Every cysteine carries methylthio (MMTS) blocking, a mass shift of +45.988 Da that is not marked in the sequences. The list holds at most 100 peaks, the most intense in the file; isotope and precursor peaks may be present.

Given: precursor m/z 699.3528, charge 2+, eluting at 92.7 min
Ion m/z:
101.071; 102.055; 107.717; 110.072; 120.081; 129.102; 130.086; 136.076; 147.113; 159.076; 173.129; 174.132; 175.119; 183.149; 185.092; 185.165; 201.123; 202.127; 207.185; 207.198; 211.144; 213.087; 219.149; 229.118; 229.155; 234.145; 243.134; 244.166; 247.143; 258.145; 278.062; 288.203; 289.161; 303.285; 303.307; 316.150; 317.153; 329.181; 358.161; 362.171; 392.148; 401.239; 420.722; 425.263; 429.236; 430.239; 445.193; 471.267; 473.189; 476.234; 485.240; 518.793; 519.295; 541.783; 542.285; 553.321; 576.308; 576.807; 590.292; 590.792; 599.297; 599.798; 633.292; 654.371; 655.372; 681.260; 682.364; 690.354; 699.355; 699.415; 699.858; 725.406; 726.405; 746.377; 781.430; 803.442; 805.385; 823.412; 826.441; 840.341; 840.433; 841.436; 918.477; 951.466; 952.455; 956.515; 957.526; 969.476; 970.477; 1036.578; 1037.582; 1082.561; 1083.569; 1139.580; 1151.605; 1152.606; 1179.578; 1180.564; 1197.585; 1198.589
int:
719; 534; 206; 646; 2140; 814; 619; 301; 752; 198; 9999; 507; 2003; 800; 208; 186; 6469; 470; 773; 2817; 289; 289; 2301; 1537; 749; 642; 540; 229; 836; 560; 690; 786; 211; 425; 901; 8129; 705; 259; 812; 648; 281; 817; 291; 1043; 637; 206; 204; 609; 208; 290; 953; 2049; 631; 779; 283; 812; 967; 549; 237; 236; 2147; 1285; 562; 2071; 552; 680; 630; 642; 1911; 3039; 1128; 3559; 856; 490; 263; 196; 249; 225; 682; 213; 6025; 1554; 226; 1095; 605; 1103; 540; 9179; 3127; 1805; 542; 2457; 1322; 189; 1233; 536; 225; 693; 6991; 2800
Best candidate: SIDIEDATQHLR, 99%
Calculated monoisotopic mass: 1396.6947 Da
Mass error: -2.6 ppm
Share of listed intensity explained: 71%
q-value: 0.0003
Organism: Mus musculus
Precursor neutral mass: 1396.691 Da
Peak identities: 101.071: immonium Q; 102.055: immonium E; 110.072: immonium H; 173.129: a2; 174.132: a2 isotope; 175.119: y1; 201.123: b2; 202.127: b2 isotope; 229.118: internal-ID; 243.134: internal-IE; 288.203: y2; 316.150: b3; 317.153: b3 isotope; 358.161: internal-DIE; 401.239: a4; 420.722: y7++; 425.263: y3; 429.236: b4; 430.239: b4 isotope; 473.189: internal-DIED; 476.234: y8-H2O++; 485.240: y8++; 541.783: y9++; 542.285: y9++ isotope; 553.321: y4; 590.292: y10-H2O++; 590.792: y10-H2O++ isotope; 599.297: y10++; 599.798: y10++ isotope; 654.371: y5; 655.372: y5 isotope; 690.354: prec-H2O++; 699.355: prec++; 699.858: prec++ isotope; 725.406: y6; 726.405: y6 isotope; 823.412: y7-NH3; 840.433: y7; 841.436: y7 isotope; 951.466: y8-H2O; 952.455: y8-NH3; 969.476: y8; 970.477: y8 isotope; 1082.561: y9; 1083.569: y9 isotope; 1179.578: y10-H2O; 1180.564: y10-NH3; 1197.585: y10; 1198.589: y10 isotope

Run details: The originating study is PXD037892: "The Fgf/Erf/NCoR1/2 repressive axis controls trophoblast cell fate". The specimen is from Mus musculus. The sample: strain: TSGFP trophoblast stem cell line; material: trophoblast stem cells; genotype: Tbl1x-3xFlag overexpression; treatment: PD0325901; dose: 3 µM; extract: anti-FLAG co-immunoprecipitation of nuclear extract, on-bead digest; method: Q Exactive HF. Enzyme used for proteolysis: trypsin. The technique used to fragment the peptides was HCD.